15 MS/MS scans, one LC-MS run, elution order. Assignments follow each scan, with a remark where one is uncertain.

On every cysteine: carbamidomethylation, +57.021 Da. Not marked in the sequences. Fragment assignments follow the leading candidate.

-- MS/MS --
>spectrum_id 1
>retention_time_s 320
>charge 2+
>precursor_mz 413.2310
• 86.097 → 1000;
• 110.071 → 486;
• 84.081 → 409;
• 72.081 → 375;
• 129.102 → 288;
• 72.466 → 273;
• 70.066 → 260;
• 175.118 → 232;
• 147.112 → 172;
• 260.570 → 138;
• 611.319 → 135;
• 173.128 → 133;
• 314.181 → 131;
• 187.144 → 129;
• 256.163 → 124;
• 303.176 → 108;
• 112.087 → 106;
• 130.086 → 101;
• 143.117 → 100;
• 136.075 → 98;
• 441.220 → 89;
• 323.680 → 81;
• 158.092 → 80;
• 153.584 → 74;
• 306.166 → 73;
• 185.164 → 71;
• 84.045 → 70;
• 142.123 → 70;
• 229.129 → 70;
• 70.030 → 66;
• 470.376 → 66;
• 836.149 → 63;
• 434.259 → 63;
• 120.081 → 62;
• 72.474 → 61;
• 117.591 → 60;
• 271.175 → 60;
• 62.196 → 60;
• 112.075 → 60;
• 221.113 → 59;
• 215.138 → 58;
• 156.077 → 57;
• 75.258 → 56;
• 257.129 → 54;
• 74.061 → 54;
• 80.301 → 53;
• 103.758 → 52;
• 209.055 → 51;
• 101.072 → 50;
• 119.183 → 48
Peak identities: -
Putative peptide: none found

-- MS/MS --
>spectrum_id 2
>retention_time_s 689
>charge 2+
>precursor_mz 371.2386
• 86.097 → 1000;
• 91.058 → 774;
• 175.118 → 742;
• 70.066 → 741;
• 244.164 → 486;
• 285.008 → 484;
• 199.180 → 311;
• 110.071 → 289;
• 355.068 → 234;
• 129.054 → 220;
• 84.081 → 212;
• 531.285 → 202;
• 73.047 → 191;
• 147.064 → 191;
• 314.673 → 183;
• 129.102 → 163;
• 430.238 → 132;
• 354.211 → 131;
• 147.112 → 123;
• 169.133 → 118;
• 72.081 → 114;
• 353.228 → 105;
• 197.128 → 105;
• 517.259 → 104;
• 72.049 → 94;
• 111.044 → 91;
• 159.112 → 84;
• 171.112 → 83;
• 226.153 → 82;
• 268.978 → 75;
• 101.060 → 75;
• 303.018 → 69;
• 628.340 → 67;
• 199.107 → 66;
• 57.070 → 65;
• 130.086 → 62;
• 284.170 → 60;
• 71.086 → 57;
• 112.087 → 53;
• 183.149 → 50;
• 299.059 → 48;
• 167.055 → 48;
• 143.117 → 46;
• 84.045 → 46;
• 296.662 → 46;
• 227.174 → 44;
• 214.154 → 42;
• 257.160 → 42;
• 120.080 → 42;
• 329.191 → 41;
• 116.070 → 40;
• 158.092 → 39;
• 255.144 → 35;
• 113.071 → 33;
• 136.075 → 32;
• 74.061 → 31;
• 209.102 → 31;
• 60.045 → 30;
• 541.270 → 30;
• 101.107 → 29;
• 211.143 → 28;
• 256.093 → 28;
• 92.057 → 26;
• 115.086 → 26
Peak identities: -
Putative peptide: no peptide assigned

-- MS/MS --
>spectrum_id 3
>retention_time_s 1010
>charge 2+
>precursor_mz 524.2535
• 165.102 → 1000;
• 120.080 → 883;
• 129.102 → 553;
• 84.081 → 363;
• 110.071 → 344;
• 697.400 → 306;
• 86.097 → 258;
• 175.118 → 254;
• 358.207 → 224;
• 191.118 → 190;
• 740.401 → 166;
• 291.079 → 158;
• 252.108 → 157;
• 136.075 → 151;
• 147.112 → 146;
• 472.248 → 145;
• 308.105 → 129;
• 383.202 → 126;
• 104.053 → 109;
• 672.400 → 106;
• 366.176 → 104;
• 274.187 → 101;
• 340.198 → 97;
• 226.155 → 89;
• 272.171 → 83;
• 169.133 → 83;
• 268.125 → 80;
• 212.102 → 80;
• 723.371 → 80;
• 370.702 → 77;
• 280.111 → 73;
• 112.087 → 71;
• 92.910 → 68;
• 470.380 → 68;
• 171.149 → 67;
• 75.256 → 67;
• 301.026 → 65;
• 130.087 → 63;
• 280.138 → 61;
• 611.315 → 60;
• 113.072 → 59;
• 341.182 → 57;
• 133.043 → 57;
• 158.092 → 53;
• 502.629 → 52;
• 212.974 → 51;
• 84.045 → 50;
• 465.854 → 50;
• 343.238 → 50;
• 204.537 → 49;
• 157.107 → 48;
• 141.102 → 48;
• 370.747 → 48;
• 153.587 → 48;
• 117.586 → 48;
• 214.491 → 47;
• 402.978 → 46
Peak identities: -
Putative peptide: unidentified

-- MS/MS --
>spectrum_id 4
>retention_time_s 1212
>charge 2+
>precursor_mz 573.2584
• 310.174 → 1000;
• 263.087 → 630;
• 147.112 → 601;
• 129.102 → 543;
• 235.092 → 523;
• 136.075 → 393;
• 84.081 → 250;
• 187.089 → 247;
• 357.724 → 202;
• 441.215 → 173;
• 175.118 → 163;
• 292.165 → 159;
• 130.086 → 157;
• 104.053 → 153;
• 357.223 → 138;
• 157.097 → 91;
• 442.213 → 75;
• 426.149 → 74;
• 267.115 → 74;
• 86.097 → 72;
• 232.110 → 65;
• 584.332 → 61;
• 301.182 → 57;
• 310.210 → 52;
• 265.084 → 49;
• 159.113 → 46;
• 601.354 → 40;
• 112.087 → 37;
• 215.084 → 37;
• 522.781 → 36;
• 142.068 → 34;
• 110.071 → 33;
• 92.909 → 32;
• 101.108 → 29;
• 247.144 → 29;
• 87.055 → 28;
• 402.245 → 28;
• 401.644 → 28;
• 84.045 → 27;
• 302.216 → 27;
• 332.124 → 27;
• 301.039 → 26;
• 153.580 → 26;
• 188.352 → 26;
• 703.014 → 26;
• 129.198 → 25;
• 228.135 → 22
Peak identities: -
Putative peptide: unassigned

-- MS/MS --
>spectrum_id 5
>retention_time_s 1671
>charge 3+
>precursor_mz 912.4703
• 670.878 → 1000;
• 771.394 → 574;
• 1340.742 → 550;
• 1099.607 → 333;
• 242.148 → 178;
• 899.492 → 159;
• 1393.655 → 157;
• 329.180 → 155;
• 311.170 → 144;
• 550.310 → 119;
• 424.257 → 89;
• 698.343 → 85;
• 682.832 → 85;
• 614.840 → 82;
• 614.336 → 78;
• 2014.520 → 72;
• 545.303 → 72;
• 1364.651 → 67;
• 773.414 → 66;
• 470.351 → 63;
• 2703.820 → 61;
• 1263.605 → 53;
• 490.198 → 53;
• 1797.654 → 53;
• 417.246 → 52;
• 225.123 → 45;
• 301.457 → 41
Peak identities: -
Putative peptide: not identified

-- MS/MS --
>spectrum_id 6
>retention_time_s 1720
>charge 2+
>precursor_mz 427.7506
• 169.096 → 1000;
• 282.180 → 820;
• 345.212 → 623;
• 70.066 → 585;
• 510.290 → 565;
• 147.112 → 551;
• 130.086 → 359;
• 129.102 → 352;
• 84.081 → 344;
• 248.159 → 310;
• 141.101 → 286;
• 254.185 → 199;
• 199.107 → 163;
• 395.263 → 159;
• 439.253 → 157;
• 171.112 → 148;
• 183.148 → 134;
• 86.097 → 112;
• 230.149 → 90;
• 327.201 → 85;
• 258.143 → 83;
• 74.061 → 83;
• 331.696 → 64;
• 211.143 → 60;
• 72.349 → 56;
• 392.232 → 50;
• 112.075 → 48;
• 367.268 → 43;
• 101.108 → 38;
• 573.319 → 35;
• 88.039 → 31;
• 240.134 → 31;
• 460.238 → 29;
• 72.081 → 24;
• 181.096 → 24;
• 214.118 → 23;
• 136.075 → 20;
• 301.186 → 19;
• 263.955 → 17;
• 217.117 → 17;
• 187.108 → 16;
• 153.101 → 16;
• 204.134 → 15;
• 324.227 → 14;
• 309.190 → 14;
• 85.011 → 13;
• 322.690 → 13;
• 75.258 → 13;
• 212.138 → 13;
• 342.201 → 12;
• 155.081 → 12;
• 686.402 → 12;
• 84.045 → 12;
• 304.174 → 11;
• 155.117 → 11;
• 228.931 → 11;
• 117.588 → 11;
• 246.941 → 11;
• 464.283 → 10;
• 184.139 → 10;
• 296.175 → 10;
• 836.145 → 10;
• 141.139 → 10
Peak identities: -
Putative peptide: no reliable match

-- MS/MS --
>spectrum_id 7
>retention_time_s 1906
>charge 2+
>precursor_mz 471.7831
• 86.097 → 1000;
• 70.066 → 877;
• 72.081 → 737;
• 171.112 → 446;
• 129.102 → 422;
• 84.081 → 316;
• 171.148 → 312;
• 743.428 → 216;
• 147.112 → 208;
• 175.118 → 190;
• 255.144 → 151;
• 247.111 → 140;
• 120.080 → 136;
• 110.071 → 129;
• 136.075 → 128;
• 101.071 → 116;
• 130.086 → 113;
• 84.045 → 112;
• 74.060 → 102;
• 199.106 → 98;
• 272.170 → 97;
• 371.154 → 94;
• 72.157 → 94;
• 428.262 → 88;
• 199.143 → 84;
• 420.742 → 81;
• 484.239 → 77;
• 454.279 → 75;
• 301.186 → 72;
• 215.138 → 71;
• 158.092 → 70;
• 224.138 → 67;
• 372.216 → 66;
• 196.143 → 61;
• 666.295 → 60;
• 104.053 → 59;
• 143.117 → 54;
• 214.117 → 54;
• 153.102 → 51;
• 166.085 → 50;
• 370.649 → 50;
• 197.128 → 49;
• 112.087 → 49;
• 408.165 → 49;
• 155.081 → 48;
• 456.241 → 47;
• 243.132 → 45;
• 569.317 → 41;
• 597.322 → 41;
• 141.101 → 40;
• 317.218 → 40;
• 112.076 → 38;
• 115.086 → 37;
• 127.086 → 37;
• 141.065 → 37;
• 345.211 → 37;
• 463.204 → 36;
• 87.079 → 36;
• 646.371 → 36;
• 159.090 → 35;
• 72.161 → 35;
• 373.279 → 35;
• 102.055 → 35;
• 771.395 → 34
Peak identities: -
Putative peptide: unidentified

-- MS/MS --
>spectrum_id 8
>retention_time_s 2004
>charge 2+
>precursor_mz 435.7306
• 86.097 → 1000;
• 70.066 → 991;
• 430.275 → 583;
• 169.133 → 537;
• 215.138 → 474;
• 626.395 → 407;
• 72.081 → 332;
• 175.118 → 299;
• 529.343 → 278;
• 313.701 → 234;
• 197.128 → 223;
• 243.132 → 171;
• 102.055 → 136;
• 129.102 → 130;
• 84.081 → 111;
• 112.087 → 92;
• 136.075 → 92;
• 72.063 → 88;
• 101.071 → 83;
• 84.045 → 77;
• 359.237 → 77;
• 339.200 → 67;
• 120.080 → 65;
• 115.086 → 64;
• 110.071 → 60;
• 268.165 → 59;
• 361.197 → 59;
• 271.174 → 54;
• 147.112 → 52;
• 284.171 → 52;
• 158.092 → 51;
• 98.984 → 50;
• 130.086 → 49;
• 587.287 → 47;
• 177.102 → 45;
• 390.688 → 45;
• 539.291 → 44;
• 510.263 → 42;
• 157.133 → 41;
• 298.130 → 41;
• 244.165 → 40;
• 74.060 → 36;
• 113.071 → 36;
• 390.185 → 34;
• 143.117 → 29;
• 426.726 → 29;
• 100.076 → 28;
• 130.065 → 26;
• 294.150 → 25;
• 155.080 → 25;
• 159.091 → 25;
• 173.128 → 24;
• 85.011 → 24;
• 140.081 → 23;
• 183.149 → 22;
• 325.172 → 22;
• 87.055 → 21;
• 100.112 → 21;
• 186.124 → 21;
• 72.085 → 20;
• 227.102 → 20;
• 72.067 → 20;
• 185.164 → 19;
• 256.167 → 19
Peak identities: -
Putative peptide: none found

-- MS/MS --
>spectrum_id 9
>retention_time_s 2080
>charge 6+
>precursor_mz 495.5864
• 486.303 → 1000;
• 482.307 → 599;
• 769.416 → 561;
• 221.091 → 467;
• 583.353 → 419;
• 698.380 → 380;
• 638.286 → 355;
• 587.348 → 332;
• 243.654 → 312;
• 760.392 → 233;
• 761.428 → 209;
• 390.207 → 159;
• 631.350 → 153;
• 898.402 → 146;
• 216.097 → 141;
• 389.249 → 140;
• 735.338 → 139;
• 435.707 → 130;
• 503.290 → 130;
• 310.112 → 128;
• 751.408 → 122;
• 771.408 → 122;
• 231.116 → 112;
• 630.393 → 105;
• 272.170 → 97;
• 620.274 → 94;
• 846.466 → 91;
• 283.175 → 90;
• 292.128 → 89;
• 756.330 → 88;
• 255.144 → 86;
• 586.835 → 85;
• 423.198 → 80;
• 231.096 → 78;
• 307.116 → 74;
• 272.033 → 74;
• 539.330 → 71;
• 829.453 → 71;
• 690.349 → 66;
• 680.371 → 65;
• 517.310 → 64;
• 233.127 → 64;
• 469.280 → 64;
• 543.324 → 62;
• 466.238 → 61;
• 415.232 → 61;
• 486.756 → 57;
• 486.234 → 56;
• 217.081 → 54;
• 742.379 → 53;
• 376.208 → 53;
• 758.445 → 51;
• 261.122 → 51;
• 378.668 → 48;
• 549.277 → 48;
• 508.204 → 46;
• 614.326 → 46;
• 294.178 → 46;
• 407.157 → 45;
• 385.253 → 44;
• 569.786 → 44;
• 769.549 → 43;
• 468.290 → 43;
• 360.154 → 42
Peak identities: -
Putative peptide: no confident match
Seems to contain ions of: GYADTPLPR (2+, m/z 495.25): 221.091 -> b2, 272.170 -> y2, 292.128 -> b3, 385.253 -> y3, 407.157 -> b4, 482.307 -> y4, 508.204 -> b5, 583.353 -> y5, 698.380 -> y6, 769.416 -> y7

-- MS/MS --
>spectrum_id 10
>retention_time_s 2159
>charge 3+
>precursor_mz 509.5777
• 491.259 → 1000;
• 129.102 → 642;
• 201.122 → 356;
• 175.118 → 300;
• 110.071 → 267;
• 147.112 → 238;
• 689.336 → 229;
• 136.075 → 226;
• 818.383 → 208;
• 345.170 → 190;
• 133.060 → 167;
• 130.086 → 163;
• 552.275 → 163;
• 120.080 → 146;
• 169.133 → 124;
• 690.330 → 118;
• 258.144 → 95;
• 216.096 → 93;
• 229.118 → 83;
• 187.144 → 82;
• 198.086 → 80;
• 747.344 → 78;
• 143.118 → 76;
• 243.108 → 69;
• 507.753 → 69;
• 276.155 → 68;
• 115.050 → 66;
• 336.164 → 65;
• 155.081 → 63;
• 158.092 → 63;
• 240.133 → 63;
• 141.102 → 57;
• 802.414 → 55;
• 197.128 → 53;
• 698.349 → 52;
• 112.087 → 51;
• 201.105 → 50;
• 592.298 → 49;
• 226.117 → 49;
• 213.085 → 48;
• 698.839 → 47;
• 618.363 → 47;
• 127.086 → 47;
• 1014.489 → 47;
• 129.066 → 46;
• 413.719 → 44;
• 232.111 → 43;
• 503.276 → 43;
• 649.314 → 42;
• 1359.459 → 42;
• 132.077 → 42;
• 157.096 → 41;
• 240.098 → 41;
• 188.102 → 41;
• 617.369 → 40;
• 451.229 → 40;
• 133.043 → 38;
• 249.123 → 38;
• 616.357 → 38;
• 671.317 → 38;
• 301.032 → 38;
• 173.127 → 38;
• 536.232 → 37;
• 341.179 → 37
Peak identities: 129.102 -> y1-H2O, 130.086 -> y1-NH3, 136.075 -> Y immonium, 147.112 -> y1, 201.105 -> a2, 258.144 -> y2-H2O, 276.155 -> y2, 536.232 -> y4, 592.298 -> y9++, 649.314 -> y5, 689.336 -> y11-H2O++, 698.349 -> y11++
Putative peptide: MPDKYKDLMEEK - high
Modified residues: none
Elemental formula: C66H107N15O22S2
Monoisotopic mass: 1525.7157 Da
Mass error: -2.9 ppm

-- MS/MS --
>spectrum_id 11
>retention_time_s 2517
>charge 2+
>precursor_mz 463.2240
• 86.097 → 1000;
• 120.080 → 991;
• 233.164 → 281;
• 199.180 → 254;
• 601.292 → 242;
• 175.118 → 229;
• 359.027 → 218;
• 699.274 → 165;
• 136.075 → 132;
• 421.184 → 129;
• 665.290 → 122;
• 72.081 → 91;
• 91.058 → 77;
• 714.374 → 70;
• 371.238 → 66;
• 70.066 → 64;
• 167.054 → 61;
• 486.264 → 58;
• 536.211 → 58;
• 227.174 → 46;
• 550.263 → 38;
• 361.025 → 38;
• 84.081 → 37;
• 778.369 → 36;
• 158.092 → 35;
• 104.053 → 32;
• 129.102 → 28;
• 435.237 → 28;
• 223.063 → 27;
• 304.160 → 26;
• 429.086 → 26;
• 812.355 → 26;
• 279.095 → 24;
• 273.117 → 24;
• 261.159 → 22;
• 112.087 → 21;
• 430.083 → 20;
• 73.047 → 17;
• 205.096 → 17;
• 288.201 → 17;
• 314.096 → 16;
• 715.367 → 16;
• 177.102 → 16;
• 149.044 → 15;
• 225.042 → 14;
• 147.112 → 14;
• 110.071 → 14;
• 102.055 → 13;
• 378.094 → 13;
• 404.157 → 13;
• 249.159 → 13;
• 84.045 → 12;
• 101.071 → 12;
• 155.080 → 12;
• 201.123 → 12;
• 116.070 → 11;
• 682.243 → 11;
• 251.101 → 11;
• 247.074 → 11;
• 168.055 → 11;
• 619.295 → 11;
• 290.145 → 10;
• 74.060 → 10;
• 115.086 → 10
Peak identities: 86.097 -> L/I immonium, 104.053 -> M immonium, 112.087 -> R-NH3 immonium, 136.075 -> Y immonium, 158.092 -> y1-NH3, 175.118 -> y1, 199.180 -> a2, 227.174 -> b2, 247.074 -> int(DM), 251.101 -> int(YD-CO), 273.117 -> y2-NH3, 279.095 -> int(YD), 290.145 -> y2, 404.157 -> y3-NH3, 421.184 -> y3, 536.211 -> y4, 682.243 -> y5-NH3, 699.274 -> y5, 812.355 -> y6
Putative peptide: LLYDMDR - high
Modified residues: none
Elemental formula: C40H64N10O13S
Monoisotopic mass: 924.4375 Da
Mass error: -4.4 ppm

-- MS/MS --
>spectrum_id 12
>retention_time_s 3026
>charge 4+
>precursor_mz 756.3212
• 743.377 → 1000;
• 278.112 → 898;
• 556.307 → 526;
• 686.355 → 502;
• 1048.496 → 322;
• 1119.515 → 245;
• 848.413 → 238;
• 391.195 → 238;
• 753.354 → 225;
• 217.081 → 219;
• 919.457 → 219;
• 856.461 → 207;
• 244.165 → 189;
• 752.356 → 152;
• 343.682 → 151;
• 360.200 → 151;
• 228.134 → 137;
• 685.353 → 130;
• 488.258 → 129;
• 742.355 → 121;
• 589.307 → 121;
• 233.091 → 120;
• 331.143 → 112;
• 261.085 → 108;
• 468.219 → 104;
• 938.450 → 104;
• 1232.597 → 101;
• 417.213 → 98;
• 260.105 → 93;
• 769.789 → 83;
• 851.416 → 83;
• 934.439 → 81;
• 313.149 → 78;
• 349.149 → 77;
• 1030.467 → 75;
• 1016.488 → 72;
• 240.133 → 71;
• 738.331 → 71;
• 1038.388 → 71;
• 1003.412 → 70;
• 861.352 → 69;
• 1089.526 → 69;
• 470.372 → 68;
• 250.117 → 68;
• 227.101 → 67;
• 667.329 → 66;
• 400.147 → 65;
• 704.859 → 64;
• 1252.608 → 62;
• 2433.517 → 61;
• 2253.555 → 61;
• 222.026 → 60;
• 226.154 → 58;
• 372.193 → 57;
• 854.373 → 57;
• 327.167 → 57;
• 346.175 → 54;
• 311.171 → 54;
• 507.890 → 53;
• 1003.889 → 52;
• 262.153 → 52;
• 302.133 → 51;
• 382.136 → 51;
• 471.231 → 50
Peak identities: -
Putative peptide: no reliable match
Seems to contain ions of: YNLAEAYEPTNPK (2+, m/z 755.36): 244.165 -> y2, 278.112 -> b2, 391.195 -> b3, 556.307 -> y5, 685.353 -> y6, 848.413 -> y7, 919.457 -> y8, 1048.496 -> y9

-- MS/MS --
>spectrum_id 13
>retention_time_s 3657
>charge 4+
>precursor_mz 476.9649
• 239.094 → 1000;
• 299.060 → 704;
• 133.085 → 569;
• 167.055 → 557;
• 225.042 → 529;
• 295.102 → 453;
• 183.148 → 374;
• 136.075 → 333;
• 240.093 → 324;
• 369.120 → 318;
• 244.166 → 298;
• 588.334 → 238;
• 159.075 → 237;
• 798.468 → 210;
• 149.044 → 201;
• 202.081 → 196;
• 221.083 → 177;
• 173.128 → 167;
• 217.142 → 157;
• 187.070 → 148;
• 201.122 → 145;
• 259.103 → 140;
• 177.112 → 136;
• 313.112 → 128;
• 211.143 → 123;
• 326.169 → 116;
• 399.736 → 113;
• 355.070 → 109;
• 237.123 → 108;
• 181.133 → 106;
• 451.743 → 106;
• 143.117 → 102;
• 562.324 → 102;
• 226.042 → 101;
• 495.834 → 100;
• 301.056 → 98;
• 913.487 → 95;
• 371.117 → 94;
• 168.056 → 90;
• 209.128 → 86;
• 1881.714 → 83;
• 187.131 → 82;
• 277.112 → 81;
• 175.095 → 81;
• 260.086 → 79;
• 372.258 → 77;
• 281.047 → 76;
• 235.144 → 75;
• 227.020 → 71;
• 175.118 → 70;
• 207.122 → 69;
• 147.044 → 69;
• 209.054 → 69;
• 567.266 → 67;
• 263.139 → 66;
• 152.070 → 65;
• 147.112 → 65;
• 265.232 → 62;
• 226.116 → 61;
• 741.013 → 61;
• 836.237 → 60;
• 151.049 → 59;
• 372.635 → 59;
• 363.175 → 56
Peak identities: -
Putative peptide: no reliable match

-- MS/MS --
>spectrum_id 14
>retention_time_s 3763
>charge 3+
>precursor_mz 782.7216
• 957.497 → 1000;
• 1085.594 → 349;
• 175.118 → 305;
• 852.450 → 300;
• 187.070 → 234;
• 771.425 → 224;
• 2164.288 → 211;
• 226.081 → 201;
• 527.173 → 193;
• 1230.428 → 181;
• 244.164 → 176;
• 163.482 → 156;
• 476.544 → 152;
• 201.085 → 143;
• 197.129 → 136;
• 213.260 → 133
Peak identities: 175.118 -> y1, 187.070 -> b2, 197.129 -> int(PV), 201.085 -> int(EA), 527.173 -> b5-NH3, 852.450 -> y16++, 957.497 -> y9, 1085.594 -> y10
Putative peptide: GEENNVYGIDGLKPVEASAVER - low

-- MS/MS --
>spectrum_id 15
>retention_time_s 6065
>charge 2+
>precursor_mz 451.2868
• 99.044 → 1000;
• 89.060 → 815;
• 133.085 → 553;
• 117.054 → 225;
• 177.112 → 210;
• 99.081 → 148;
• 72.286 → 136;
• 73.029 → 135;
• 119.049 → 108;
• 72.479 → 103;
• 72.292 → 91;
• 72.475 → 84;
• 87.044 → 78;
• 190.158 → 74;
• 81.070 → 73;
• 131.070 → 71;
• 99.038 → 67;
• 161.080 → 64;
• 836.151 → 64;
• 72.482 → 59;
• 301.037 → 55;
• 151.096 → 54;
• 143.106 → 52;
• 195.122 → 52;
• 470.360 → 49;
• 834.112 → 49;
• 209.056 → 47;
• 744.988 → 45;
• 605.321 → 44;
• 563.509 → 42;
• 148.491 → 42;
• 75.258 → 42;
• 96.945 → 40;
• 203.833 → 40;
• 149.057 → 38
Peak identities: -
Putative peptide: no confident match

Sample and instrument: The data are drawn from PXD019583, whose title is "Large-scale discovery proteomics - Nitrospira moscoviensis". Sample from Nitrospira moscoviensis. Sample details: run type: fraction series; strain: M-1; genome: NZ_CP011801.1; material: cells; medium: NOB mineral salts medium with nitrite; setting: membrane bioreactor, steady state; extract: soluble protein fraction, high pH reversed-phase fractionated; fraction: high pH fraction 3. The digesting enzyme was trypsin. The data come from Q Exactive.